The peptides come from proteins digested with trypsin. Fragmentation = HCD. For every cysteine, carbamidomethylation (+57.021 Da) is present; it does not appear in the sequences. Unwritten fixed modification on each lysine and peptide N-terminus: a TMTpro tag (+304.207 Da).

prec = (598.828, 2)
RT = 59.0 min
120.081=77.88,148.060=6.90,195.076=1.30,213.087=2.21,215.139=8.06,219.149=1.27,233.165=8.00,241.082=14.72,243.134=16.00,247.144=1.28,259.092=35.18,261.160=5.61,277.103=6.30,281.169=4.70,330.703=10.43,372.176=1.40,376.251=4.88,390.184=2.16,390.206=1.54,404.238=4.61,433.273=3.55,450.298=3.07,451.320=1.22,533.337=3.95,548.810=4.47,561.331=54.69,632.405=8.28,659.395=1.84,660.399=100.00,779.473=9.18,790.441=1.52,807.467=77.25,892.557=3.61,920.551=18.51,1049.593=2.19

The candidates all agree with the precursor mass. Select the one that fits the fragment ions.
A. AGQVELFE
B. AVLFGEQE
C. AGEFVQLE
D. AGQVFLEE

The answer is D.

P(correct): 0.99
Peak annotations:
120.08  Imm-F
148.06  y(1)
215.14  internal-LE-CO
219.15  internal-VF-CO
233.17  internal-FL-CO
243.13  internal-LE
247.14  internal-VF
259.09  y(2)-H2O
261.16  internal-FL
277.10  y(2)
372.18  y(3)-H2O
376.25  b(1)
390.18  y(3)
433.27  b(2)
533.34  a(3)
561.33  b(3)
632.41  a(4)
660.40  b(4)
779.47  a(5)
790.44  b(5)-NH3
807.47  b(5)
892.56  a(6)
920.55  b(6)
1049.59  b(7)